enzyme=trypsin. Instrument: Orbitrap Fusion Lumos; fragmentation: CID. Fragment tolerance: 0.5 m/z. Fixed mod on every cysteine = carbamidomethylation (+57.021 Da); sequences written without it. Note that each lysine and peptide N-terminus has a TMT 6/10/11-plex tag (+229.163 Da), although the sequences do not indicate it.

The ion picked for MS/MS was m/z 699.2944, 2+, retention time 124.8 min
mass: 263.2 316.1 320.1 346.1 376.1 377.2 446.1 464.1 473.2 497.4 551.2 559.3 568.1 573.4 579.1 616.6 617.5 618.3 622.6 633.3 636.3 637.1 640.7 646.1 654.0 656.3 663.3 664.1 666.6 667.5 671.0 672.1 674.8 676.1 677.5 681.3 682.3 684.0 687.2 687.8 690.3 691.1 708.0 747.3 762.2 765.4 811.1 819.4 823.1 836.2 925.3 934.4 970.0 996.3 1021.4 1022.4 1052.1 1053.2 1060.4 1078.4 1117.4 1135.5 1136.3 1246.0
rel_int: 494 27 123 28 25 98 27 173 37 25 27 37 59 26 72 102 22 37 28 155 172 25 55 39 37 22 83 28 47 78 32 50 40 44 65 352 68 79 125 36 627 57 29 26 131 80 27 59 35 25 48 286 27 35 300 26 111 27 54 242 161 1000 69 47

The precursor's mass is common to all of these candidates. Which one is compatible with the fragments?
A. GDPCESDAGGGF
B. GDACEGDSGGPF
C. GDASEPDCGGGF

(B)
Looking at matched b and y ions, we get 1 for A, 17 for B and 4 for C.

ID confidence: 99%
Fragment annotation: 263.2 (y2) | 320.1 (y3) | 377.2 (y4) | 464.1 (y5) | 473.2 (b3) | 618.3 (y7-H2O) | 633.3 (b4) | 636.3 (y7) | 637.1 (y7 M+1) | 690.3 (p-H2O(2+)) | 747.3 (y8-H2O) | 762.2 (b5) | 765.4 (y8) | 819.4 (b6) | 925.3 (y9) | 934.4 (b7) | 996.3 (y10) | 1021.4 (b8) | 1022.4 (b8 M+1) | 1060.4 (b9-H2O) | 1078.4 (b9) | 1117.4 (b10-H2O) | 1135.5 (b10) | 1136.3 (b10 M+1)